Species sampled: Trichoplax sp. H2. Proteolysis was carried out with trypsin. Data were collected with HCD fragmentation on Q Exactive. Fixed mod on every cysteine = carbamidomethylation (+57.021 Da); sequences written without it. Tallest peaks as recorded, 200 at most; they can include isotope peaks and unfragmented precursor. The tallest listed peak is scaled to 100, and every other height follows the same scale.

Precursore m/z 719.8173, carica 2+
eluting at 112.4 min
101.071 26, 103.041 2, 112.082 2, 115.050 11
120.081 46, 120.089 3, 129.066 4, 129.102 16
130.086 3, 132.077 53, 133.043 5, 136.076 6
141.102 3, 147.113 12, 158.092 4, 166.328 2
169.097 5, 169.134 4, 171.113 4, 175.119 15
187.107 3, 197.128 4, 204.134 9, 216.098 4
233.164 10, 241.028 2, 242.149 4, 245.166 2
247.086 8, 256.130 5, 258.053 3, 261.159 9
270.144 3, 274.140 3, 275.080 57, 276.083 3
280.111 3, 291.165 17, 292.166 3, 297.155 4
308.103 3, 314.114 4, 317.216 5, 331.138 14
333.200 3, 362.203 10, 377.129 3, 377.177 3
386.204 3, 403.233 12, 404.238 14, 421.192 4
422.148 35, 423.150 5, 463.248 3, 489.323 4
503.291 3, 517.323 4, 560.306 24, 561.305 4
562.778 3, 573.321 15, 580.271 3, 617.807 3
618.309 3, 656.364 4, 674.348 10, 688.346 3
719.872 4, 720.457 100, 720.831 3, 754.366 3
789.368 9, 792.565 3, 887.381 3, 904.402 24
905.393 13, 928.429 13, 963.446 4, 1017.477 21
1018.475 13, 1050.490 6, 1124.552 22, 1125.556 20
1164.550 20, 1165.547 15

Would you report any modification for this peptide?
No, there is none to report.

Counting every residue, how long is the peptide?
It has 13 residues.

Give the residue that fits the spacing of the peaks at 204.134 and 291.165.
The interval measures 87.031 and matches serine (S), residue mass 87.032.

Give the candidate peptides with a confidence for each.
  NCFIDDNPTASGK - 99%

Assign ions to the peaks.
b2 275.08 | F immonium 120.08 | b3 422.15 | y9 904.40 | y6 560.31 | y10 1017.48 | y11 1164.55 | y3 291.17 | y1-18 129.10 | y11 M+1 1165.55 | y10 M+1 1018.48 | y1 147.11 | int(FI-28) 233.16 | y4 362.20 | y7 674.35 | int(FI) 261.16 | y2 204.13 | y8 789.37 | a2 247.09 | b3 M+1 423.15 | C(cam) immonium 133.04 | int(ASG) 216.10 | y6 M+1 561.31 | int(CFI) 421.19 | int(CF-28) 280.11 | b2-17 258.05 | y5 463.25 | y3-17 274.14 | int(CF) 308.10 | y2-17 187.11 | y9-17 887.38 | y1-17 130.09 | int(PTA) 270.14 | y3 M+1 292.17 | b2 M+1 276.08

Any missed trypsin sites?
None were missed.

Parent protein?
Eukaryotic translation initiation factor 3 subunit F (TRIADDRAFT_51319, B3RIH4, Trichoplax adhaerens), residues 52 to 64.

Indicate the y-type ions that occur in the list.
y1, y2, y3, y4, y5, y6, y7, y8, y9, y10 and y11.